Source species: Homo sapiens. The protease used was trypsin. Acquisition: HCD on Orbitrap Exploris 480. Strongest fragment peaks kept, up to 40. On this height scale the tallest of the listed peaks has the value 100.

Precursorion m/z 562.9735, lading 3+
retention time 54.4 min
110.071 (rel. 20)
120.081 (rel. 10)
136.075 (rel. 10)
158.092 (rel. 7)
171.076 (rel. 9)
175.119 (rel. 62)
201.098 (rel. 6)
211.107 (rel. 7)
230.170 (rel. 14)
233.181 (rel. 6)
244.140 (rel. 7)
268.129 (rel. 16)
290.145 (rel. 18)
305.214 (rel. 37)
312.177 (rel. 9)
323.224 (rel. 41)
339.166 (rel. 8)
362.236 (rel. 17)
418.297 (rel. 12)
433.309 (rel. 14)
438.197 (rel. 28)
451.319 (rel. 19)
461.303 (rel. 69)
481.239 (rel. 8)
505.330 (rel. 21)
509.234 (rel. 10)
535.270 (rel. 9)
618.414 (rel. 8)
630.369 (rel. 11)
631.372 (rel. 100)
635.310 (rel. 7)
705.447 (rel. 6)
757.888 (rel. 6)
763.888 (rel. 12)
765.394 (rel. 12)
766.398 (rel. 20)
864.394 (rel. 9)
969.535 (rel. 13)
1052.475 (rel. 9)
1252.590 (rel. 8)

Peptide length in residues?
It has 13 residues.

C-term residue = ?
Arginine, written R.

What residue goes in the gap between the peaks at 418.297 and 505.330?
Spacing 87.033 -> serine (S), residue mass 87.032.

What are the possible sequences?
1. (+304.21)-ISISTSGGSFRN(+0.98)R, very strong

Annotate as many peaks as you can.
175.119 → y(1)
305.214 → cleaved tag
505.330 → b(2)
290.145 → y(2)
418.297 → b(1)
120.081 → imm(F)
1052.475 → y(10)-NH3
864.394 → y(8)-NH3
618.414 → b(3)
1252.590 → y(12)-NH3
635.310 → y(12)++
158.092 → y(1)-NH3
705.447 → b(4)

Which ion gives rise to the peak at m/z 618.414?
The ion observed at m/z 618.414 is b(3). It represents the first 3 residues (ISI), charge 1+.

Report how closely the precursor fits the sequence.
The deviation from the calculated m/z of 562.9747 is -2.1 ppm.